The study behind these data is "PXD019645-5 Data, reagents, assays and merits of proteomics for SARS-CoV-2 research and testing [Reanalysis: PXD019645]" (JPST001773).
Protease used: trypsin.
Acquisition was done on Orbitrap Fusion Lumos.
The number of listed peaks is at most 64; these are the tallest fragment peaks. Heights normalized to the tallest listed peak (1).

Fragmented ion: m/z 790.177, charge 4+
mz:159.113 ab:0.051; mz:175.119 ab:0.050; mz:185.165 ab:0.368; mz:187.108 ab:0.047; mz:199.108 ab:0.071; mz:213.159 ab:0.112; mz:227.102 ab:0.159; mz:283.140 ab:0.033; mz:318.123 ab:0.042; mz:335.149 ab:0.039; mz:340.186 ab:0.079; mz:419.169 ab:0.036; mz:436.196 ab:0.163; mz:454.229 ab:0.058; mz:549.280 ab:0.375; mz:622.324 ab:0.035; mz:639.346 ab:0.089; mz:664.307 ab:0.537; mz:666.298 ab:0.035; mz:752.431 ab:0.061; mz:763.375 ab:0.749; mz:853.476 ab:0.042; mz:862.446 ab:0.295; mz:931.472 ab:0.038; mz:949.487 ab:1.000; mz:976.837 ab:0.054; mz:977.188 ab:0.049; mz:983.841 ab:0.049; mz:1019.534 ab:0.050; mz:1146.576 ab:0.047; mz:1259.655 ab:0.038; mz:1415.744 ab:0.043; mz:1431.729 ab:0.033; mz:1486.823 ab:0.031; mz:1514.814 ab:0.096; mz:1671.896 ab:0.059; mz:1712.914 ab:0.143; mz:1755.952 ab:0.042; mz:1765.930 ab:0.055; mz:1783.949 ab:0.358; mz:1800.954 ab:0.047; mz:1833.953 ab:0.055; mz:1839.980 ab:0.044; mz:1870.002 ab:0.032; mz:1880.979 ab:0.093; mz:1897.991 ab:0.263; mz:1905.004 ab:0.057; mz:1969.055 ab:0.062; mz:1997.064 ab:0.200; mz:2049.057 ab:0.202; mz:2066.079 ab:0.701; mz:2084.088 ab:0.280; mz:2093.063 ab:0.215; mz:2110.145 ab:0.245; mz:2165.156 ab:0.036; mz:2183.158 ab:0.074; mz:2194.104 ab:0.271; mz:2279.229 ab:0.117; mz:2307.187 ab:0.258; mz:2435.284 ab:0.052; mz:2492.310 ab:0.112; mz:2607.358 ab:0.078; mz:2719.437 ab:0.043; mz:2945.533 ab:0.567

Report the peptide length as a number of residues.
Residues: 29.

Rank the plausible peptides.
VIPELNGKLTGMAFRVPTANVSVVDLTC[Carbamidomethyl]R
Confidence in the match: secure

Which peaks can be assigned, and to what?
159.113 (int(VS-CO)) | 175.119 (y(1)) | 185.165 (a(2)) | 187.108 (int(VS)) | 199.108 (int(PT)) | 213.159 (b(2)) | 227.102 (int(PE)) | 318.123 (y(2)-NH3) | 335.149 (y(2)) | 340.186 (int(IPE)) | 419.169 (y(3)-NH3) | 436.196 (y(3)) | 454.229 (int(PELN)) | 549.280 (y(4)) | 639.346 (int(PELNGK)) | 664.307 (y(5)) | 763.375 (y(6)) | 862.446 (y(7)) | 931.472 (y(8)-H2O) | 1415.744 (y(26)-H2O++) | 1431.729 (y(13)) | 1833.953 (y(16)) | 1905.004 (y(17)) | 2093.063 (y(19)) | 2110.145 (b(20)) | 2194.104 (y(20)) | 2279.229 (b(22)-NH3) | 2307.187 (y(21)) | 2435.284 (y(22)) | 2492.310 (y(23)) | 2719.437 (y(25)) | 2945.533 (y(27))

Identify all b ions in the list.
b2 and b20.

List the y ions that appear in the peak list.
y1, y2, y3, y4, y5, y6, y7, y13, y16, y17, y19, y20, y21, y22, y23, y25 and y27.

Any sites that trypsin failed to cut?
2 (after K8 and R15).

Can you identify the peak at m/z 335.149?
The signal at m/z 335.149 corresponds to y(2), namely the last 2 residues (CR), charge 1+.